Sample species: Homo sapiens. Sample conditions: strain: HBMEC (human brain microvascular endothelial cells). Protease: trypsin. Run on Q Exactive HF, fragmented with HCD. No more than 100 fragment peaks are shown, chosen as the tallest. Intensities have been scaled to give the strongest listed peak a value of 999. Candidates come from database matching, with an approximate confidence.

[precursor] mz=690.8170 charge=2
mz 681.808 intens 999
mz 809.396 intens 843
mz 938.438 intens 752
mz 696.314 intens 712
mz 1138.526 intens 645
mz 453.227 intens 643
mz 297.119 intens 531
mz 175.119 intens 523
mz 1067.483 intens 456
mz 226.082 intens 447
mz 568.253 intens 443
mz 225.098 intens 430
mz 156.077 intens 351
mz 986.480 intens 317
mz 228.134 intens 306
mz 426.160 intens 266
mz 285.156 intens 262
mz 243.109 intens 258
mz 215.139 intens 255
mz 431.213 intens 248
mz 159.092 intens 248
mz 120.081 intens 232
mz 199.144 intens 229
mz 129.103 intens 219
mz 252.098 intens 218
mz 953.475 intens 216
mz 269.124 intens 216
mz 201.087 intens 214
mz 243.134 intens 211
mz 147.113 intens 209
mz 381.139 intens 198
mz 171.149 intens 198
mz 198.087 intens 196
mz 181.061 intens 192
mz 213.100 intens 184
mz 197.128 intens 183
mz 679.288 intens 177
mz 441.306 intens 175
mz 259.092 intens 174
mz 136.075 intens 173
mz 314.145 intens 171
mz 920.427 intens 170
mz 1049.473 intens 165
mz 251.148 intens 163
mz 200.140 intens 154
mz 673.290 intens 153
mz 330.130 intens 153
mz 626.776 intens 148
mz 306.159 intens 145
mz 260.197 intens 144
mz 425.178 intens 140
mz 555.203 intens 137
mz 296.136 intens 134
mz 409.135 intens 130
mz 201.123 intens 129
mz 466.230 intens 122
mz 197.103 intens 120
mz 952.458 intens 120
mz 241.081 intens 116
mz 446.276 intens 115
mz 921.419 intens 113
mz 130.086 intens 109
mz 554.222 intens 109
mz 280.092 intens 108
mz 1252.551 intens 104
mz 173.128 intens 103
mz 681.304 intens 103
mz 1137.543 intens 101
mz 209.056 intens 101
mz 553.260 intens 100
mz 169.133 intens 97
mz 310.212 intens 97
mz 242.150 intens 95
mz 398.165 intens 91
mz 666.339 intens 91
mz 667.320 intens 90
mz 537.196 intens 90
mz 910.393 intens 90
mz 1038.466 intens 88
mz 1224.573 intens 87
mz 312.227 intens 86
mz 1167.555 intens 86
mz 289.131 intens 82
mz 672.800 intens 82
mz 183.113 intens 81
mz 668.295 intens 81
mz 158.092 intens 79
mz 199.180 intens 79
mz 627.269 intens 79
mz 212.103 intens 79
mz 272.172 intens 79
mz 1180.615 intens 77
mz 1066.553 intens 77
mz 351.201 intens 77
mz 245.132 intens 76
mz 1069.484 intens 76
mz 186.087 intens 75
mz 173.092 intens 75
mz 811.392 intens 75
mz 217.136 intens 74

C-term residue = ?
That is arginine (R).

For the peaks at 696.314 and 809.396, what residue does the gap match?
It works out to 113.082, which fits leucine or isoleucine (L/I) (residue mass 113.084).

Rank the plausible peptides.
QNAEELQDFMR
P(correct): 99%

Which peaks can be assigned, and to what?
prec-H2O²⁺ at 681.808, y(6) at 809.396, y(7) at 938.438, y(5) at 696.314, y(9) at 1138.526, y(3) at 453.227, b(3)-NH3 at 297.119, y(1) at 175.119, y(8) at 1067.483, b(2)-NH3 at 226.082, y(4) at 568.253, b(2)-H2O at 225.098, b(4)-NH3 at 426.160, b(2) at 243.109, int. EL-CO at 215.139, imm F at 120.081, int. AE at 201.087, int. EL at 243.134, y(5)-NH3 at 679.288, int. EE at 259.092, b(3) at 314.145, y(7)-H2O at 920.427, y(8)-H2O at 1049.473, int. AEE at 330.130, y(2) at 306.159, b(4)-H2O at 425.178, b(5)-NH3 at 555.203, b(3)-H2O at 296.136, int. EE-H2O at 241.081, y(7)-NH3 at 921.419, b(5)-H2O at 554.222, y(10) at 1252.551, int. LQ at 242.150, b(8)-H2O at 910.393, y(2)-NH3 at 289.131, y(1)-NH3 at 158.092, int. NA at 186.087, int. AE-CO at 173.092

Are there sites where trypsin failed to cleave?
The peptide contains none.

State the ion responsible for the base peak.
The ion prec-H2O²⁺ gives the peak at m/z 681.808; it corresponds to the whole peptide after loss of water.

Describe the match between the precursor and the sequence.
Calculated m/z 690.8143 implies an error of +4.0 ppm.

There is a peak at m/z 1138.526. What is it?
Identity of m/z 1138.526: y(9) - the last 9 residues (AEELQDFMR), charge 1+.